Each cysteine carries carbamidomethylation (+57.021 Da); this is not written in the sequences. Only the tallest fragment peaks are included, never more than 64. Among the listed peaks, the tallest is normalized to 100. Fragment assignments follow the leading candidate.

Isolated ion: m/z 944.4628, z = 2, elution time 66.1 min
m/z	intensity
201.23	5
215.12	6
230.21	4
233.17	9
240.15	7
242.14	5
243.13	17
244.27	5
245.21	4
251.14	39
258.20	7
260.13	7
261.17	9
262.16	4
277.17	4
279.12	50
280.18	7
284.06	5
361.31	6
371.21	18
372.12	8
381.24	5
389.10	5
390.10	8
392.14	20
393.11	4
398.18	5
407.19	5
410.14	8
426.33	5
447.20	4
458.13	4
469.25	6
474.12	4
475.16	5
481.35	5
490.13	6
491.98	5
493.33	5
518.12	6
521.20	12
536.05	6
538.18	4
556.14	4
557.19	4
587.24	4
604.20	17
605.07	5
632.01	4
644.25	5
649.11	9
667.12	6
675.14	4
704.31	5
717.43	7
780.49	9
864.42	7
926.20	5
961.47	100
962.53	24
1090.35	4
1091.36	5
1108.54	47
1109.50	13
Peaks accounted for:
y3 +SVR 361.31
y4 +E 490.13
y5 +N 604.20
y6 +I 717.43
y7 +F 864.42
y8 +P 961.47
y8++ 481.35
y9 +F 1108.54
b2 +MF 279.12
b3 +I 392.14
b4 +E 521.20
b5 +Q 649.11
b6 +M 780.49
y5-NH3 587.24
b2-H2O 261.17
a2 251.14
b3 13C 393.11
y5 13C 605.07
y8 13C 962.53
y9 13C 1109.50
Likeliest peptide: MFIEQMFPFINESVR
Confidence: 0.99
Modifications: none
Matched intensity: 60%
Cleavages seen: 11 of 14
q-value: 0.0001
Source protein: Antilisterial bacteriocin subtilosin biosynthesis protein AlbA (albA, P71011)
Protein positions: 1-15
Protein's organism: Bacillus subtilis
Residues whose order the peaks leave open: M1-F2, S13-R15

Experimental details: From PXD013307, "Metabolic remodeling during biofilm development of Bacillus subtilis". The specimen is from Bacillus subtilis subsp. subtilis NCIB 3610 = ATCC 6051 = DSM 10. Experimental condition: strain: NCIB 3610; material: pellicle biofilm cells; time: 32 h. Peptides were generated by digestion with trypsin. For these spectra the fragmentation method was HCD. Fragment masses are of low resolution, good to about 0.5 m/z.